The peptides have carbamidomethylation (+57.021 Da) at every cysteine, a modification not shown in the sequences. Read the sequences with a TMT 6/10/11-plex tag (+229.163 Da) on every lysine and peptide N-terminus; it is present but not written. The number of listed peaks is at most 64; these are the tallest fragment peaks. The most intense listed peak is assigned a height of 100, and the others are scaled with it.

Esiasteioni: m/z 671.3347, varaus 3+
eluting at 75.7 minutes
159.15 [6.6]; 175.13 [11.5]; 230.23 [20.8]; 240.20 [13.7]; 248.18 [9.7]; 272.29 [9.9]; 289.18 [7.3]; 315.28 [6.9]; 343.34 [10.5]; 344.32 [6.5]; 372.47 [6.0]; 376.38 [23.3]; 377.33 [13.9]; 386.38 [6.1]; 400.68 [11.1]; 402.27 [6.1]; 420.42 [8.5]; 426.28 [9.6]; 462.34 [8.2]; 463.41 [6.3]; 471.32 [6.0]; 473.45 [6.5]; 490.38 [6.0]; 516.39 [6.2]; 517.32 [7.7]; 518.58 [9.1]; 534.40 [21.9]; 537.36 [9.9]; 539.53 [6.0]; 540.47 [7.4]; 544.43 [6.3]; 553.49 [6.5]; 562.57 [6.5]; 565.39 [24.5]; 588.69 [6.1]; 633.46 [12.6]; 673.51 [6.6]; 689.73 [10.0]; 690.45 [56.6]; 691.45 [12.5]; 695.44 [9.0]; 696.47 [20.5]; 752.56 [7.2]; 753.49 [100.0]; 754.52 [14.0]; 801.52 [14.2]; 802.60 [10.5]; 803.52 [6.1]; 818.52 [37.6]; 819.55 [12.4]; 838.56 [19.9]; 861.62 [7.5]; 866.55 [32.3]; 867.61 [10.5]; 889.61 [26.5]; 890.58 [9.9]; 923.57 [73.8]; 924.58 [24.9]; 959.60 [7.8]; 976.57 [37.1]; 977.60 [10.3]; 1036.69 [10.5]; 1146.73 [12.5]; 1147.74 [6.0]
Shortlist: {"DGYMGIGLSAQGVNMNR": "99%"}
PTMs: only the fixed ones
Monoisotopic mass: 2010.9818 Da
Precursor mass error: +0.2 ppm
Explained intensity: 72%
Backbone bonds with an ion: 14 of 16
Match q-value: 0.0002
Annotated peaks: 175.13 -> y(1) | 272.29 -> y(2)-NH3 | 289.18 -> y(2) | 420.42 -> y(3) | 462.34 -> b(7)²⁺ | 516.39 -> y(4)-H2O | 517.32 -> y(4)-NH3 | 534.40 -> y(4) | 553.49 -> b(9)-H2O²⁺ | 562.57 -> b(9)²⁺ | 565.39 -> b(3) | 633.46 -> y(5) | 673.51 -> y(6)-NH3 | 690.45 -> y(6) | 691.45 -> y(6) iso1 | 696.47 -> b(4) | 753.49 -> b(5) | 754.52 -> b(5) iso1 | 801.52 -> y(7)-NH3 | 818.52 -> y(7) | 819.55 -> y(7) iso1 | 838.56 -> a(6) | 866.55 -> b(6) | 867.61 -> b(6) iso1 | 889.61 -> y(8) | 890.58 -> y(8) iso1 | 923.57 -> b(7) | 924.58 -> b(7) iso1 | 959.60 -> y(9)-NH3 | 976.57 -> y(9) | 977.60 -> y(9) iso1 | 1036.69 -> b(8) | 1146.73 -> y(11) | 1147.74 -> y(11) iso1

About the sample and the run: Taxonomy: Homo sapiens. Enzyme: trypsin. MS/MS on Orbitrap Fusion, fragmentation by HCD. Fragments were measured at unit resolution, so match them within 0.5 m/z.